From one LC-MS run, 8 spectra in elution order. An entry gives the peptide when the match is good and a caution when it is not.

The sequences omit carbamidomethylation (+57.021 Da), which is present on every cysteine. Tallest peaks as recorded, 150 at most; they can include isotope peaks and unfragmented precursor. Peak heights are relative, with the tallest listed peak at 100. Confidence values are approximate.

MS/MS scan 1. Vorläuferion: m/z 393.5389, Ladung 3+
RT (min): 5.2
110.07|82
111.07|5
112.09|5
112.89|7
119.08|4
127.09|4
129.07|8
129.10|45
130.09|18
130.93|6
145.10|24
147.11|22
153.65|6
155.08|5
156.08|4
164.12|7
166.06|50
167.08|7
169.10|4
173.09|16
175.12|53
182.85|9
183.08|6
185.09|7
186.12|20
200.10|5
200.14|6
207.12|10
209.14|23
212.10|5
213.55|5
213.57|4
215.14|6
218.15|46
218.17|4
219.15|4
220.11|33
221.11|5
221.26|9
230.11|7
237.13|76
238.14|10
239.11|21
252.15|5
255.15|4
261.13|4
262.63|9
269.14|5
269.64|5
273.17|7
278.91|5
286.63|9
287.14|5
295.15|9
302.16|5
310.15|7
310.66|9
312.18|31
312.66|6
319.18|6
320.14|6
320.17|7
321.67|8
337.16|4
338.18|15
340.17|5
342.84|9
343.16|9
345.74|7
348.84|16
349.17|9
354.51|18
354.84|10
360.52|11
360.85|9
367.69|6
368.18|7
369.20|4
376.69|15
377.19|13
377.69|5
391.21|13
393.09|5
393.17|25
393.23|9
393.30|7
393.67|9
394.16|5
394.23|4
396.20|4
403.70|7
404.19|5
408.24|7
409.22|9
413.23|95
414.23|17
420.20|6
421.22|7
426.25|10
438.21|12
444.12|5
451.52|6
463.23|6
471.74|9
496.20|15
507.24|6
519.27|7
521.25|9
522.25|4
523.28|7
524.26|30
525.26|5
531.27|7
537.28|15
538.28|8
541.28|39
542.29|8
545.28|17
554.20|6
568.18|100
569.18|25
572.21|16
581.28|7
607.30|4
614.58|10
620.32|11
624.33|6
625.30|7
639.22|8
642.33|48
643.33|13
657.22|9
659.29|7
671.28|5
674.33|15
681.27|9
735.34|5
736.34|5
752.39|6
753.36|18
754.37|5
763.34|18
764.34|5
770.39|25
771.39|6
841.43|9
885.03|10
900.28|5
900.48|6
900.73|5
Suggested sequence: VHTAQTQTHR
How sure: 99%
Modifications: none
Formula: C48H79N19O16
Precursor mass error: -0.3 ppm
Matched intensity: 49%
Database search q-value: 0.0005
Neutral mass: 1177.595 Da
Marked peaks: 110.07 (imm(H)) | 111.07 (imm(H) M+1) | 112.09 (imm(R-NH3)) | 145.10 (TA-CO internal) | 155.08 (TA-H2O internal) | 173.09 (TA internal) | 175.12 (y(1)) | 200.10 (AQ internal) | 207.12 (y(3)(2+)) | 209.14 (a(2)) | 212.10 (QT-H2O internal) | 230.11 (QT internal) | 237.13 (b(2)) | 238.14 (b(2) M+1) | 239.11 (HT internal) | 262.63 (y(4)-NH3(2+)) | 269.14 (b(5)(2+)) | 295.15 (y(2)-NH3) | 310.15 (HTA internal) | 310.66 (b(6)-H2O(2+)) | 312.18 (y(2)) | 312.66 (y(5)-H2O(2+)) | 320.17 (b(3)-H2O) | 321.67 (y(5)(2+)) | 338.18 (b(3)) | 360.52 (y(9)(3+)) | 360.85 (y(9)(3+) M+1) | 376.69 (y(6)-H2O(2+)) | 377.19 (y(6)-NH3(2+)) | 391.21 (b(4)-H2O) | 396.20 (y(3)-NH3) | 409.22 (b(4)) | 413.23 (y(3)) | 414.23 (y(3) M+1) | 421.22 (y(7)(2+)) | 438.21 (HTAQ internal) | 471.74 (y(8)(2+)) | 519.27 (b(5)-H2O) | 523.28 (y(4)-H2O) | 524.26 (y(4)-NH3) | 525.26 (y(4)-NH3 M+1) | 531.27 (y(9)-H2O(2+)) | 537.28 (b(5)) | 538.28 (b(5) M+1) | 541.28 (y(4)) | 542.29 (y(4) M+1) | 620.32 (b(6)-H2O) | 625.30 (y(5)-NH3) | 642.33 (y(5)) | 643.33 (y(5) M+1) | 752.39 (y(6)-H2O) | 753.36 (y(6)-NH3) | 770.39 (y(6)) | 771.39 (y(6) M+1) | 841.43 (y(7))

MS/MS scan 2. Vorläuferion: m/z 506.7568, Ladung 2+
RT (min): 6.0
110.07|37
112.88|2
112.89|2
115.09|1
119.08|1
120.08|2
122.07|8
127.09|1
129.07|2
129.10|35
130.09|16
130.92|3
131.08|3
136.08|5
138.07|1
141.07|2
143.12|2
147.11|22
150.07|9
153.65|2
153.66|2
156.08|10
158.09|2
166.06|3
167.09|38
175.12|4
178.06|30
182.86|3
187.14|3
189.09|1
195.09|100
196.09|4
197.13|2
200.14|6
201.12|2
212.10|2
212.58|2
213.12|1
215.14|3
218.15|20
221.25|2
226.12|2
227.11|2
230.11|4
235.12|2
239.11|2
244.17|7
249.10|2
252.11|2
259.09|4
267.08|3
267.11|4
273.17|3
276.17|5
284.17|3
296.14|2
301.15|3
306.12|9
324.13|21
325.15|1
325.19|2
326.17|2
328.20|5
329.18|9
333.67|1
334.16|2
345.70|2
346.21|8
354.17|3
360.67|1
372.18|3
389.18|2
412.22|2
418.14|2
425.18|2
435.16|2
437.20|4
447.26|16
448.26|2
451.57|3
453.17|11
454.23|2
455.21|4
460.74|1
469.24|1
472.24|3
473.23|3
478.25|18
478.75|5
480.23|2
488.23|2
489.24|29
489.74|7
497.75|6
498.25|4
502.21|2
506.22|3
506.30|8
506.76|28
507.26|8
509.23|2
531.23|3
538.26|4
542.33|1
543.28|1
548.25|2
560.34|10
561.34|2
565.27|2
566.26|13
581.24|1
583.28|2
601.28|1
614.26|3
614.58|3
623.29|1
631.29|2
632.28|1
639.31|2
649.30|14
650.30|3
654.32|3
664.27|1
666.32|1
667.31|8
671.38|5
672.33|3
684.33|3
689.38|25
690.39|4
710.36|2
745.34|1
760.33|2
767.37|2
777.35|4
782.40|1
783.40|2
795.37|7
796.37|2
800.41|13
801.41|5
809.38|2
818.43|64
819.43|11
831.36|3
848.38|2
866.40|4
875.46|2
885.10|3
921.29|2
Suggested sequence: GHEELTQAK
How sure: 99%
Modifications: none
Formula: C42H69N13O16
Precursor mass error: +0.5 ppm
Matched intensity: 72%
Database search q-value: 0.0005
Neutral mass: 1011.499 Da
Marked peaks: 110.07 (imm(H)) | 129.10 (y(1)-H2O) | 130.09 (y(1)-NH3) | 147.11 (y(1)) | 167.09 (a(2)) | 187.14 (LT-CO internal) | 195.09 (b(2)) | 196.09 (b(2) M+1) | 197.13 (LT-H2O internal) | 200.14 (y(2)-H2O) | 201.12 (y(2)-NH3) | 212.10 (TQ-H2O internal) | 215.14 (LT internal) | 218.15 (y(2)) | 230.11 (TQ internal) | 239.11 (HE-CO internal) | 249.10 (HE-H2O internal) | 259.09 (EE internal) | 267.11 (HE internal) | 296.14 (a(3)) | 301.15 (TQA internal) | 306.12 (b(3)-H2O) | 324.13 (b(3)) | 325.15 (b(6)-H2O(2+)) | 328.20 (y(3)-H2O) | 329.18 (y(3)-NH3) | 334.16 (b(6)(2+)) | 346.21 (y(3)) | 354.17 (EEL-H2O internal) | 372.18 (EEL internal) | 389.18 (b(7)-H2O(2+)) | 425.18 (a(4)) | 435.16 (b(4)-H2O) | 447.26 (y(4)) | 448.26 (y(4) M+1) | 453.17 (b(4)) | 469.24 (y(8)-H2O(2+)) | 472.24 (ELTQ internal) | 473.23 (EELT internal) | 478.25 (y(8)(2+)) | 478.75 (y(8)(2+) M+1) | 497.75 (p-H2O(2+)) | 498.25 (p-H2O(2+) M+1) | 506.76 (p(2+)) | 507.26 (p(2+) M+1) | 509.23 (HEEL internal) | 538.26 (a(5)) | 542.33 (y(5)-H2O) | 548.25 (b(5)-H2O) | 560.34 (y(5)) | 561.34 (y(5) M+1) | 566.26 (b(5)) | 639.31 (a(6)) | 649.30 (b(6)-H2O) | 650.30 (b(6)-H2O M+1) | 667.31 (b(6)) | 671.38 (y(6)-H2O) | 689.38 (y(6)) | 690.39 (y(6) M+1) | 767.37 (a(7)) | 777.35 (b(7)-H2O) | 795.37 (b(7)) | 796.37 (b(7) M+1) | 800.41 (y(7)-H2O) | 801.41 (y(7)-NH3) | 818.43 (y(7)) | 819.43 (y(7) M+1) | 866.40 (b(8))

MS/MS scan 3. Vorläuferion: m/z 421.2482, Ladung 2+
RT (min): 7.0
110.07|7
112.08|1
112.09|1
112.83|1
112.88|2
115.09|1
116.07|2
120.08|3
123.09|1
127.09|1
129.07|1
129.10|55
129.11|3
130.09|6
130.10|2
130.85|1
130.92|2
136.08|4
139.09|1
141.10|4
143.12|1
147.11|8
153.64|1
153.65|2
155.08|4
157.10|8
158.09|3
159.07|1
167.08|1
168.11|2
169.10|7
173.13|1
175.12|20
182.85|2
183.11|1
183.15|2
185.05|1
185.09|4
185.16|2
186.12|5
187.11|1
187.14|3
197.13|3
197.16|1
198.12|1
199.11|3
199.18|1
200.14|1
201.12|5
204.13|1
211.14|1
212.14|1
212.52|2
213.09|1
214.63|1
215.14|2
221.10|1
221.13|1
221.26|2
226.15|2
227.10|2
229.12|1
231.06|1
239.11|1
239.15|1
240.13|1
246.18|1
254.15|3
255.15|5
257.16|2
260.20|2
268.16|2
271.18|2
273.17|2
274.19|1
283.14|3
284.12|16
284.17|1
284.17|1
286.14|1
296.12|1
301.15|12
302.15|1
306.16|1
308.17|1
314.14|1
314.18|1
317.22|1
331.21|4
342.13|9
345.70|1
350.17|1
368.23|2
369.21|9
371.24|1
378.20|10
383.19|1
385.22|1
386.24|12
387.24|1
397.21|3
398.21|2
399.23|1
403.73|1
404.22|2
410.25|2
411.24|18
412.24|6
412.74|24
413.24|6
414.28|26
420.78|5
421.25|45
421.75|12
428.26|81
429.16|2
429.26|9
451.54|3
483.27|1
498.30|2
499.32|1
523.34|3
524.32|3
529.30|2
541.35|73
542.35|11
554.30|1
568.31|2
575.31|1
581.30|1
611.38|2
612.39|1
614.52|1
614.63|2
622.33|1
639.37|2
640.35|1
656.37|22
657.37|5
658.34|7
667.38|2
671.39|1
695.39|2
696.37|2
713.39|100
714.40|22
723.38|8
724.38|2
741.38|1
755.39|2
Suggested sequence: KGDIPGVR
How sure: 99%
Modifications: none
Formula: C36H64N12O11
Precursor mass error: +0.1 ppm
Matched intensity: 71%
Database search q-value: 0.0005
Neutral mass: 840.482 Da
Marked peaks: 112.09 (imm(R-NH3)) | 127.09 (PG-CO internal) | 129.10 (GV-CO internal) | 129.11 (imm(R)) | 130.10 (GV-CO internal M+1) | 155.08 (PG internal) | 157.10 (GV internal) | 158.09 (y(1)-NH3) | 168.11 (b(2)-H2O) | 169.10 (b(2)-NH3) | 175.12 (y(1)) | 183.15 (IP-CO internal) | 186.12 (b(2)) | 199.11 (b(4)-NH3(2+)) | 211.14 (IP internal) | 214.63 (y(4)(2+)) | 254.15 (PGV internal) | 257.16 (y(2)-NH3) | 268.16 (IPG internal) | 271.18 (y(5)(2+)) | 274.19 (y(2)) | 283.14 (b(3)-H2O) | 284.12 (b(3)-NH3) | 286.14 (GDI internal) | 301.15 (b(3)) | 302.15 (b(3) M+1) | 314.18 (y(3)-NH3) | 331.21 (y(3)) | 383.19 (GDIP internal) | 397.21 (b(4)-NH3) | 410.25 (y(4)-H2O) | 411.24 (y(4)-NH3) | 412.24 (y(4)-NH3 M+1) | 412.74 (p-NH3(2+)) | 413.24 (p-NH3(2+) M+1) | 421.25 (p(2+)) | 421.75 (p(2+) M+1) | 428.26 (y(4)) | 429.26 (y(4) M+1) | 524.32 (y(5)-NH3) | 541.35 (y(5)) | 542.35 (y(5) M+1) | 568.31 (b(6)) | 656.37 (y(6)) | 657.37 (y(6) M+1) | 667.38 (b(7)) | 695.39 (y(7)-H2O) | 696.37 (y(7)-NH3) | 713.39 (y(7)) | 714.40 (y(7) M+1)

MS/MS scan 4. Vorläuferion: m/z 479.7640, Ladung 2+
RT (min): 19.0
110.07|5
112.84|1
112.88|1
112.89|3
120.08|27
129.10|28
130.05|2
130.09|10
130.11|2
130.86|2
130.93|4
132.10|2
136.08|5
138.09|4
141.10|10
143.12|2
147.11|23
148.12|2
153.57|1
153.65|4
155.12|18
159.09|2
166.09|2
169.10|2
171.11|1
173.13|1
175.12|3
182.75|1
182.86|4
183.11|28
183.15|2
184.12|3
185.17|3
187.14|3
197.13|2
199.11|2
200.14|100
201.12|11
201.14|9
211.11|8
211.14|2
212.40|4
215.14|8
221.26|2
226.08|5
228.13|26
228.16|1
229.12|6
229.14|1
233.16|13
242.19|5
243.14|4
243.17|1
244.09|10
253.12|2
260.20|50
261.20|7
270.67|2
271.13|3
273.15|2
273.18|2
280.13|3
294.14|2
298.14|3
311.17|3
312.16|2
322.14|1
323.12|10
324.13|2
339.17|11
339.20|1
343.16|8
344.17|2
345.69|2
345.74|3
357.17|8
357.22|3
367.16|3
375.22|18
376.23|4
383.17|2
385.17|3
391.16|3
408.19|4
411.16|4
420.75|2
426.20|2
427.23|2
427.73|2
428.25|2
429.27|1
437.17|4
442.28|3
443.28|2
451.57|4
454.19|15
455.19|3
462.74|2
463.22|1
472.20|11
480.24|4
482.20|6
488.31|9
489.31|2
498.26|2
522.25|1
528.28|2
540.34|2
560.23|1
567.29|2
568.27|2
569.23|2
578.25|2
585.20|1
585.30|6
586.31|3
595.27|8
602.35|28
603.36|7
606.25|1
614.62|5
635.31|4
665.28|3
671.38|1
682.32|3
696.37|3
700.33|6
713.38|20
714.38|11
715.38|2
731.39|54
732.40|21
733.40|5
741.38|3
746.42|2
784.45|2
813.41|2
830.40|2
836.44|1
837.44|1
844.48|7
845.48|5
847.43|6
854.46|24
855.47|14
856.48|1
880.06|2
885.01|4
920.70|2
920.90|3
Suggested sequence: NLENLDLK
How sure: 99%
Modifications: none
Formula: C41H71N11O15
Precursor mass error: +0.4 ppm
Matched intensity: 58%
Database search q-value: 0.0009
Neutral mass: 957.513 Da
Marked peaks: 129.10 (y(1)-H2O) | 130.09 (y(1)-NH3) | 130.11 (y(1)-H2O M+1) | 147.11 (y(1)) | 148.12 (y(1) M+1) | 200.14 (a(2)) | 201.12 (LD-CO internal) | 201.14 (a(2) M+1) | 211.11 (b(2)-NH3) | 215.14 (LE-CO internal) | 226.08 (EN-H2O internal) | 228.13 (b(2)) | 229.12 (LD internal) | 242.19 (y(2)-H2O) | 243.14 (LE internal) | 243.17 (y(2)-NH3) | 244.09 (EN internal) | 260.20 (y(2)) | 261.20 (y(2) M+1) | 339.17 (b(3)-H2O) | 343.16 (NLD internal) | 357.17 (b(3)) | 357.22 (y(3)-H2O) | 375.22 (y(3)) | 376.23 (y(3) M+1) | 454.19 (b(4)-NH3) | 472.20 (ENLD internal) | 488.31 (y(4)) | 489.31 (y(4) M+1) | 602.35 (y(5)) | 603.36 (y(5) M+1) | 713.38 (y(6)-H2O) | 714.38 (y(6)-H2O M+1) | 731.39 (y(6)) | 732.40 (y(6) M+1) | 733.40 (y(6) M+2) | 844.48 (y(7)) | 845.48 (y(7) M+1)

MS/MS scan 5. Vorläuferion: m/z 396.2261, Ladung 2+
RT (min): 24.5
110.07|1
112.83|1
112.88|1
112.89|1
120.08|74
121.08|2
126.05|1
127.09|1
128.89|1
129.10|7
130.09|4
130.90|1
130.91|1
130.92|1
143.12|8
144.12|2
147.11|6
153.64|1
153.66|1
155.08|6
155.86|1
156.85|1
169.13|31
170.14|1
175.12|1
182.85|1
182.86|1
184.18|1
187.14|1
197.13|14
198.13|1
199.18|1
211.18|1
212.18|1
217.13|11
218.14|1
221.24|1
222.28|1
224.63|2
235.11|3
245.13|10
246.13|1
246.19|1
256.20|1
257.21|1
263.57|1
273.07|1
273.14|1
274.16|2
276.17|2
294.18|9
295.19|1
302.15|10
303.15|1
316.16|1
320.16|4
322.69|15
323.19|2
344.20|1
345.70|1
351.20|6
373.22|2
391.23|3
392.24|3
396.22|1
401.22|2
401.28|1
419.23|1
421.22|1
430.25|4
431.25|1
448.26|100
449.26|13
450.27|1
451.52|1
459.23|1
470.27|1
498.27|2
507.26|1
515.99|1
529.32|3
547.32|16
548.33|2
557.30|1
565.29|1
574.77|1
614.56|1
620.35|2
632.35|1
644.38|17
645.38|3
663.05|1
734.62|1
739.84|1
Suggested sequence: FPVPGFK
How sure: 99%
Modifications: none
Formula: C41H58N8O8
Precursor mass error: -0.1 ppm
Matched intensity: 86%
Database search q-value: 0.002
Neutral mass: 790.438 Da
Marked peaks: 120.08 (imm(F)) | 121.08 (imm(F) M+1) | 127.09 (PG-CO internal) | 129.10 (y(1)-H2O) | 130.09 (y(1)-NH3) | 147.11 (y(1)) | 155.08 (PG internal) | 169.13 (PV-CO internal) | 170.14 (PV-CO internal M+1) | 197.13 (PV internal) | 198.13 (PV internal M+1) | 217.13 (a(2)) | 218.14 (a(2) M+1) | 224.63 (y(4)(2+)) | 245.13 (b(2)) | 246.13 (b(2) M+1) | 276.17 (y(2)-H2O) | 294.18 (y(2)) | 295.19 (y(2) M+1) | 302.15 (PGF internal) | 303.15 (PGF internal M+1) | 322.69 (y(6)(2+)) | 323.19 (y(6)(2+) M+1) | 344.20 (b(3)) | 351.20 (y(3)) | 396.22 (p(2+)) | 401.22 (VPGF internal) | 430.25 (y(4)-H2O) | 431.25 (y(4)-H2O M+1) | 448.26 (y(4)) | 449.26 (y(4) M+1) | 470.27 (a(5)) | 498.27 (b(5)) | 547.32 (y(5)) | 548.33 (y(5) M+1) | 644.38 (y(6)) | 645.38 (y(6) M+1)

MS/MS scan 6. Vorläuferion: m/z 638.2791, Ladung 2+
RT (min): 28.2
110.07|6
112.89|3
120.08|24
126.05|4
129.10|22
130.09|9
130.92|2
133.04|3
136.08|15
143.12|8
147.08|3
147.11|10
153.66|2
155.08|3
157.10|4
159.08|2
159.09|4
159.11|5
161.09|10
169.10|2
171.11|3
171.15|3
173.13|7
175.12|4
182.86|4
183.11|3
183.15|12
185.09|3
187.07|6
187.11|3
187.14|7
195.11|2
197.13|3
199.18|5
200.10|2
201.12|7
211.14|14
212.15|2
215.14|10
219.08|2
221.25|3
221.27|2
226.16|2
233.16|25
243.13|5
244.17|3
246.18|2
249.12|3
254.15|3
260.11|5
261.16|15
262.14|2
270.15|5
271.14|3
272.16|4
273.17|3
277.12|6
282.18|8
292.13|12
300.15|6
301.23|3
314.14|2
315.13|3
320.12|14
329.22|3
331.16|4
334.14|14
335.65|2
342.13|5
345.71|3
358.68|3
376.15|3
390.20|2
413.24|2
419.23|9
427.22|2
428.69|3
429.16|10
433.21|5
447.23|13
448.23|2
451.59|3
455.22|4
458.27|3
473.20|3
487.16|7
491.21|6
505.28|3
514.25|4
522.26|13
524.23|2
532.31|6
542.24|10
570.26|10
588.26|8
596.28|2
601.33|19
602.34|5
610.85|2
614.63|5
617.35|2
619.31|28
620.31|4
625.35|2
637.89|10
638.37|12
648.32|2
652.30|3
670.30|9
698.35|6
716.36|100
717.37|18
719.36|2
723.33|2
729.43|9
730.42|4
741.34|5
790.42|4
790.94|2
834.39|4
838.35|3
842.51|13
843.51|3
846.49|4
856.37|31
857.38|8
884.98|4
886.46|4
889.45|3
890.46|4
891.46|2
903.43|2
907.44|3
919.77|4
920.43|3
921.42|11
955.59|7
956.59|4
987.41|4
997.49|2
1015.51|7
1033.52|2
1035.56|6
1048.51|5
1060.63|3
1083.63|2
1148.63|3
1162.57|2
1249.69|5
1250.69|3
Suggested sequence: SPEDIQADMQAA
How sure: 90%
Modifications: none
Formula: C51H82N14O22S
Precursor mass error: -1.0 ppm
Matched intensity: 12%
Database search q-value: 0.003
Neutral mass: 1274.544 Da
Marked peaks: 157.10 (a(2)) | 161.09 (y(2)) | 185.09 (b(2)) | 271.14 (y(3)-H2O) | 314.14 (b(3)) | 429.16 (b(4)) | 514.25 (a(5)) | 524.23 (b(5)-H2O) | 542.24 (b(5)) | 652.30 (b(6)-H2O) | 670.30 (b(6)) | 723.33 (b(7)-H2O) | 741.34 (b(7)) | 838.35 (b(8)-H2O) | 856.37 (b(8)) | 857.38 (b(8) M+1) | 987.41 (b(9))

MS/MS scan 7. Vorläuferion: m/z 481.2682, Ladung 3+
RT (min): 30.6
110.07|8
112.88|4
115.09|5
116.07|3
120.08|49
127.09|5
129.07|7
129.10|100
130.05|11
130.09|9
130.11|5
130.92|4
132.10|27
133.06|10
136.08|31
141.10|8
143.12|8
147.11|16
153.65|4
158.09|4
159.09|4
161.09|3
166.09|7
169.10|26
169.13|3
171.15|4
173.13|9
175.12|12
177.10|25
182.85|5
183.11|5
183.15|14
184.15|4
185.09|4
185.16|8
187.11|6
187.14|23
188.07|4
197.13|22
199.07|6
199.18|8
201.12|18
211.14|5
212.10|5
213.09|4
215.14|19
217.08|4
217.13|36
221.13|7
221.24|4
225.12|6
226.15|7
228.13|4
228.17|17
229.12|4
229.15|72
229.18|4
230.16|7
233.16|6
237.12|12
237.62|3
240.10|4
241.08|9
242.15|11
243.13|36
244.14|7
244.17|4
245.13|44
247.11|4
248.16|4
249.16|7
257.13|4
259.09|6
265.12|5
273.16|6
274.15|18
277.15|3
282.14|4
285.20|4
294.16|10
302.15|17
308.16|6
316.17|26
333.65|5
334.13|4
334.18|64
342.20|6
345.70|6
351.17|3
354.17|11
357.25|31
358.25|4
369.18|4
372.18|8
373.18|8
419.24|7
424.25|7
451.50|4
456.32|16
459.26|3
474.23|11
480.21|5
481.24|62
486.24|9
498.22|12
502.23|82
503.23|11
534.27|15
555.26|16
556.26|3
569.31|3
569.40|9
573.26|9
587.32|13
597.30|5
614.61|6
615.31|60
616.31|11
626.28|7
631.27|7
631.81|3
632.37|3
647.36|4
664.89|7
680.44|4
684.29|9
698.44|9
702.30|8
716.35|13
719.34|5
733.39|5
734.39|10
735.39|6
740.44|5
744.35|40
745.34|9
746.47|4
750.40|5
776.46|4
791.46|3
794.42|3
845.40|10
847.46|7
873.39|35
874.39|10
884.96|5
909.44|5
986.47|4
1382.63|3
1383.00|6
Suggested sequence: EELEELVEPLLK selected as M+1
How sure: 35%
Neutral mass: 1440.783 Da (M+1 peak)
Marked peaks: 129.10 (y(1)-H2O) | 130.09 (y(1)-NH3) | 130.11 (y(1)-H2O M+1) | 147.11 (y(1)) | 187.14 (y(3)(2+)) | 241.08 (b(2)-H2O) | 259.09 (b(2)) | 354.17 (b(3)-H2O) | 372.18 (b(3)) | 680.44 (y(6)-H2O) | 698.44 (y(6))

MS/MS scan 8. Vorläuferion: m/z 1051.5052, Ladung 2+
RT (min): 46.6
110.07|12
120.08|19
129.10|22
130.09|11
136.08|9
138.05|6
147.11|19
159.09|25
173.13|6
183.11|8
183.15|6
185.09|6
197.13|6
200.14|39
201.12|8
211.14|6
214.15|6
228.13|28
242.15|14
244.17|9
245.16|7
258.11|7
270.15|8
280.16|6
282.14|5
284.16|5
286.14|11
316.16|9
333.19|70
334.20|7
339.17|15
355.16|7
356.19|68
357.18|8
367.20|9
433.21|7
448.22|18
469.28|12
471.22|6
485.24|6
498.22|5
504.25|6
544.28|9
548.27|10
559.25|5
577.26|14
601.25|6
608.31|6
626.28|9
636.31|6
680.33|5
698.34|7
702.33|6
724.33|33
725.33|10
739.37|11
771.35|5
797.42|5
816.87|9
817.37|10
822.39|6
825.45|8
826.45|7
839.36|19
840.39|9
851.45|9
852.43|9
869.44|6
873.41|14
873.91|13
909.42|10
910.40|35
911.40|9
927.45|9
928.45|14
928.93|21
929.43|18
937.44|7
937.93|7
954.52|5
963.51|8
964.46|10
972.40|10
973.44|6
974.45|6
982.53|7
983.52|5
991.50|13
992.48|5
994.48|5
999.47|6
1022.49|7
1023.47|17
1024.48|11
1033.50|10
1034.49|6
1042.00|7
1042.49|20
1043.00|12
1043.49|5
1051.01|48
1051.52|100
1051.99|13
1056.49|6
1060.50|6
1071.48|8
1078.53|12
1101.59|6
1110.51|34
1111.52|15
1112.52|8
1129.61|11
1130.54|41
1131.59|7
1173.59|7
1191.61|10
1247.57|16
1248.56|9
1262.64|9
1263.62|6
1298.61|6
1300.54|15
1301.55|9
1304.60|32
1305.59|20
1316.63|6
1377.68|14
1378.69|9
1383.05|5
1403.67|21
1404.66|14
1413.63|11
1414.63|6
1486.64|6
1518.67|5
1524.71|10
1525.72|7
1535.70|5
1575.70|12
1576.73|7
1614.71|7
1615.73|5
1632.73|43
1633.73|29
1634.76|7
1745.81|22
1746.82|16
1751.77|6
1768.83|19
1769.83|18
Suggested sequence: NLQLGGDVGHSIADFEDWK selected as M+1
How sure: 99%
Modifications: none
Formula: C93H137N25O31
Matched intensity: 60%
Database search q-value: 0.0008
Neutral mass: 2100.996 Da (M+1 peak)
Marked peaks: 110.07 (imm(H)) | 120.08 (imm(F)) | 129.10 (y(1)-H2O) | 130.09 (y(1)-NH3) | 147.11 (y(1)) | 159.09 (imm(W)) | 173.13 (SI-CO internal) | 183.11 (SI-H2O internal) | 200.14 (a(2)) | 201.12 (SI internal) | 214.15 (LQ-CO internal) | 228.13 (b(2)) | 242.15 (LQ internal) | 316.16 (y(2)-NH3) | 333.19 (y(2)) | 334.20 (y(2) M+1) | 339.17 (b(3)-NH3) | 356.19 (b(3)) | 448.22 (y(3)) | 469.28 (b(4)) | 559.25 (y(4)-H2O) | 577.26 (y(4)) | 680.33 (b(7)-H2O) | 698.34 (b(7)) | 702.33 (y(12)(2+)) | 724.33 (y(5)) | 725.33 (y(5) M+1) | 797.42 (b(8)) | 816.87 (y(15)(2+)) | 817.37 (y(15)(2+) M+1) | 839.36 (y(6)) | 873.41 (y(16)(2+)) | 873.91 (y(16)(2+) M+1) | 910.40 (y(7)) | 911.40 (y(7) M+1) | 928.93 (y(17)-NH3(2+)) | 929.43 (y(17)-NH3(2+) M+1) | 937.44 (y(17)(2+)) | 937.93 (y(17)(2+) M+1) | 963.51 (a(10)) | 991.50 (b(10)) | 1023.47 (y(8)) | 1024.48 (y(8) M+1) | 1042.00 (p-H2O(2+)) | 1042.49 (p-NH3(2+)) | 1043.00 (p-NH3(2+) M+1) | 1043.49 (p-NH3(2+) M+2) | 1078.53 (b(11)) | 1110.51 (y(9)) | 1111.52 (y(9) M+1) | 1112.52 (y(9) M+2) | 1173.59 (b(12)-H2O) | 1191.61 (b(12)) | 1247.57 (y(10)) | 1262.64 (b(13)) | 1304.60 (y(11)) | 1305.59 (y(11) M+1) | 1377.68 (b(14)) | 1378.69 (b(14) M+1) | 1403.67 (y(12)) | 1404.66 (y(12) M+1) | 1575.70 (y(14)) | 1614.71 (y(15)-H2O) | 1632.73 (y(15)) | 1633.73 (y(15) M+1) | 1745.81 (y(16)) | 1746.82 (y(16) M+1) | 1768.83 (b(17)) | 1769.83 (b(17) M+1)

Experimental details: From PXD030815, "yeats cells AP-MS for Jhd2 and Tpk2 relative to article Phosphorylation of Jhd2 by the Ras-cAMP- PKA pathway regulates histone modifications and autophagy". The specimen is from Saccharomyces cerevisiae. The study asks how glucose availability, via the Ras-cAMP-PKA pathway, regulates histone H3K4 trimethylation through phosphorylation of the demethylase Jhd2 by the PKA subunit Tpk2. Affinity purification-mass spectrometry of tagged Jhd2 and Tpk2 from yeast was used to find interacting proteins and to map Jhd2 phosphorylation sites (S321, S340). Sample conditions: material: affinity-purified protein complexes from cell lysate; medium: YPD rich medium; time: grown to OD600 1.0; extract: anti-FLAG or IgG bead affinity purification, on-bead trypsin digest. Digestion: trypsin. Which instrument and fragmentation? Q Exactive HF and HCD.